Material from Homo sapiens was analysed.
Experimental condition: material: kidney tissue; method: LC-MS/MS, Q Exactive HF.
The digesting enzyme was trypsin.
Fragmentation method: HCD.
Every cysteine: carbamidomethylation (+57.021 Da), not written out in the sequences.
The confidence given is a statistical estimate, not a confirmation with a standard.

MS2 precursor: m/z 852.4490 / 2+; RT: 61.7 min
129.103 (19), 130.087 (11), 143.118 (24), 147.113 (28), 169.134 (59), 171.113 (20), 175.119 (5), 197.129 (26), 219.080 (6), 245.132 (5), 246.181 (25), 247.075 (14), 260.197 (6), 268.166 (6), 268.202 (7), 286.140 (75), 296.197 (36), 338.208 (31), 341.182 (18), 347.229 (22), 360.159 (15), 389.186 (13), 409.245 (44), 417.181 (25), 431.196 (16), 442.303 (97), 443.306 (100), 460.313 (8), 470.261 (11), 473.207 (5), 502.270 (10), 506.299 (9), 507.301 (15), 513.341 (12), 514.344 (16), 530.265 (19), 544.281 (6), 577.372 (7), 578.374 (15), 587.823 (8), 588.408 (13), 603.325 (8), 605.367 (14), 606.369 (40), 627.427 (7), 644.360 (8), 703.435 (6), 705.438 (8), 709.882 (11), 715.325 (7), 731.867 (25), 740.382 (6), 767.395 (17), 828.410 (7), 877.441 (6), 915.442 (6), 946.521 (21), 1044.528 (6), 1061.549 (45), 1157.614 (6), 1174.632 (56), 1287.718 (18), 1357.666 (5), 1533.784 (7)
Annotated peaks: 147.113: y1 +K | 260.197: y2 +I | 347.229: y3 +S | 460.313: y4 +I | 588.408: y5 +K | 703.435: y6 +D | 946.521: y8 +NE | 1061.549: y9 +D | 1174.632: y10 +L | 587.823: y10^2+ | 1287.718: y11 +L | 644.360: y11^2+ | 709.882: y12^2+ +M | 1533.784: y13 +D | 767.395: y13^2+ | 171.113: b2 +AV | 286.140: b3 +D | 417.181: b4 +M | 530.265: b5 +L | 1357.666: b12 | 129.103: y1-H2O | 130.087: y1-NH3 | 442.303: y4-H2O | 1044.528: y9-NH3 | 1157.614: y10-NH3 | 143.118: a2 | 389.186: a4 | 502.270: a5 | 219.080: DM-CO internal | 245.132: ML internal | 247.075: DM internal | 360.159: DML internal
Proposed peptide: AVDMLLDNEDKISIK (secure, 99%)
Error: +1.4 ppm
Matched intensity: 52%
Source protein: Vacuolar protein sorting-associated protein 41 homolog (VPS41, P49754)
Neutral mass: 1702.883 Da
Stretches of unproven order: A1-V2, N8-E9